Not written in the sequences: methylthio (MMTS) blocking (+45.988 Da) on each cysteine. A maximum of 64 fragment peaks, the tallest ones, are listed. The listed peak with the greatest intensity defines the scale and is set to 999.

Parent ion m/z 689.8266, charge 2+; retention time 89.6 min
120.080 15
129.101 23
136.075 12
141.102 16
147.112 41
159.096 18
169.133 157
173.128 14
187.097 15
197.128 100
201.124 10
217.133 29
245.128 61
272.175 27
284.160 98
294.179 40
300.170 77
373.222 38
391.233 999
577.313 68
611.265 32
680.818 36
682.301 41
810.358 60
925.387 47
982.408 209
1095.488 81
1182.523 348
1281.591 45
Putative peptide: PVSLGDQASISCR
Estimated confidence: 0.99
Not ruled out: none close
Mods: only the fixed ones | Calculated monoisotopic mass: 1377.6381 Da | Mass error: +0.4 ppm | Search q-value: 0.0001 | Stretches of unproven order: S9-R13
Assigned peaks: y5 = 611.265; y6 = 682.301; y7 = 810.358; y8 = 925.387; y9 = 982.408; y10 = 1095.488; y11 = 1182.523; y12 = 1281.591; b2 = 197.128; b3 = 284.160; a2 = 169.133; parent-H2O++ = 680.818; int. SL-CO = 173.128; int. SL = 201.124

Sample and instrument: Peptides were generated by digestion with trypsin. Acquired on LTQ Orbitrap Elite.